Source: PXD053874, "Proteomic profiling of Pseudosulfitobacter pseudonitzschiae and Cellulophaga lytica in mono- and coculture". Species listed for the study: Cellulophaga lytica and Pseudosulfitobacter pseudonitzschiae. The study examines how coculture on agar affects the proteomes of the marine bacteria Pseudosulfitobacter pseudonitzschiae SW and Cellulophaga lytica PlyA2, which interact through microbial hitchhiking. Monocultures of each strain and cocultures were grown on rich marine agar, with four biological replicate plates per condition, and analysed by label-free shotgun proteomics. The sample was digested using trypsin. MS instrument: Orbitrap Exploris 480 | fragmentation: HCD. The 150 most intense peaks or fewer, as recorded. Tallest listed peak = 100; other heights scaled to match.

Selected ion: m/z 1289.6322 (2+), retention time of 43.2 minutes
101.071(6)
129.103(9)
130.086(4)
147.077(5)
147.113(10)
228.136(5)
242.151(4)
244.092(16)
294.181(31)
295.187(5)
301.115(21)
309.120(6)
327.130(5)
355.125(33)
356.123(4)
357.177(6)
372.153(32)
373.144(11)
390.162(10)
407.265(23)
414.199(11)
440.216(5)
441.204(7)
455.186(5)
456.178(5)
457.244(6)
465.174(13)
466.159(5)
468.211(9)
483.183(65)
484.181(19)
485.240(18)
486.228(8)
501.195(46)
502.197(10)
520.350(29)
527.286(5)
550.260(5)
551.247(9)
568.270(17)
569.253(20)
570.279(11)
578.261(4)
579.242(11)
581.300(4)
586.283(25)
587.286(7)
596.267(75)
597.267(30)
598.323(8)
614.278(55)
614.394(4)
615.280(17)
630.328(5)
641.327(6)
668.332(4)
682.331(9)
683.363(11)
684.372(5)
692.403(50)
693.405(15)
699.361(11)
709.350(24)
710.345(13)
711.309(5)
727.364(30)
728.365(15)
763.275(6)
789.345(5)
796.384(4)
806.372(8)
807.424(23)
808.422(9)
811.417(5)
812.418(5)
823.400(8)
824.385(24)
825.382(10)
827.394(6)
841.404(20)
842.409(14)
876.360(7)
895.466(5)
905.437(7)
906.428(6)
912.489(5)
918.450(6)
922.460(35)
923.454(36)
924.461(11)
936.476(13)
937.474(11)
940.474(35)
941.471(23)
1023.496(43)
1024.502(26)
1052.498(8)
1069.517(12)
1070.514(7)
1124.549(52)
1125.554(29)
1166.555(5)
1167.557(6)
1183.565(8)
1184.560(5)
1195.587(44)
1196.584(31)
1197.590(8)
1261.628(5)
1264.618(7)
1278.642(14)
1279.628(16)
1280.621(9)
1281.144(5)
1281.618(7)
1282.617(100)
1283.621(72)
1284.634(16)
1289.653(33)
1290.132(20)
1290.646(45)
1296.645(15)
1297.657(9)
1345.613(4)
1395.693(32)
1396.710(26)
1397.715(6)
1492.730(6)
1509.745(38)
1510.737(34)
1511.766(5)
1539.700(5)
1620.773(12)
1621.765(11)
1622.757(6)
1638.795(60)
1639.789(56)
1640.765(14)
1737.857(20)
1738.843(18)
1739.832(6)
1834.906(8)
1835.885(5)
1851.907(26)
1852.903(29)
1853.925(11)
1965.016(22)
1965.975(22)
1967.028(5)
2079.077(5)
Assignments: y1 147.113, y2 294.181, y3 407.265, y4 520.350, y6 692.403, y7 807.424, y8 936.476, y9 1023.496, y10 1124.549, y11 1195.587, y12 1282.617, y13 1395.693, y14 1509.745, y15 1638.795, y16 1737.857, y17 1851.907, b5 501.195, b6 614.278, b7 727.364, b8 841.404, b9 940.474, b10 1069.517, b11 1183.565, b12 1296.645, y1-H2O 129.103, y1-NH3 130.086, y8-H2O 918.450, y12-H2O 1264.618, y14-NH3 1492.730, y15-H2O 1620.773, b4-H2O 355.125, b5-H2O 483.183, b6-H2O 596.267, b7-H2O 709.350, b8-H2O 823.400, b8-NH3 824.385, b9-H2O 922.460, b9-NH3 923.454, b10-NH3 1052.498, b12-H2O 1278.642, b12-NH3 1279.628, a6 586.283, int(LN) 228.136, int(QI) 242.151, int(DQ) 244.092, int(GDQ) 301.115, int(DQI) 357.177, int(AGDQ) 372.153, int(GDQI) 414.199, Q immonium 101.071, y2 iso1 295.187, b5 iso1 502.197, a6 iso1 587.286, b6-H2O iso1 597.267, b6 iso1 615.280, y6 iso1 693.405, b7 iso1 728.365, y7 iso1 808.422, b8-NH3 iso1 825.382, b8 iso1 842.409, b9-NH3 iso1 924.461, y8 iso1 937.474, b9 iso1 941.471, y9 iso1 1024.502, b10 iso1 1070.514, y10 iso1 1125.554, b11 iso1 1184.560, y11 iso1 1196.584, y11 iso2 1197.590, b12-NH3 iso1 1280.621, b12-NH3 iso2 1281.618, y12 iso1 1283.621, y12 iso2 1284.634, b12 iso1 1297.657, y14 iso1 1510.737, y15-H2O iso1 1621.765, y15-H2O iso2 1622.757, y15 iso1 1639.789, y17 iso1 1852.903
Interpretation: EAGDQILNVENLSATSEDGDLLFK
Confidence: 99%
Alternatives: none
Modifications: none
Chemical formula: C110H176N28O43
Theoretical neutral mass: 2577.2446 Da
Matched intensity: 74%
Bond coverage: 18 of 23
Source protein: Probable ATP-binding protein YbiT (Celly_2667, F0R9Y9)
Residues: 312-335
Measured neutral mass: 2577.250 Da
Residues the ladder does not order: E1-Q5, G19-D20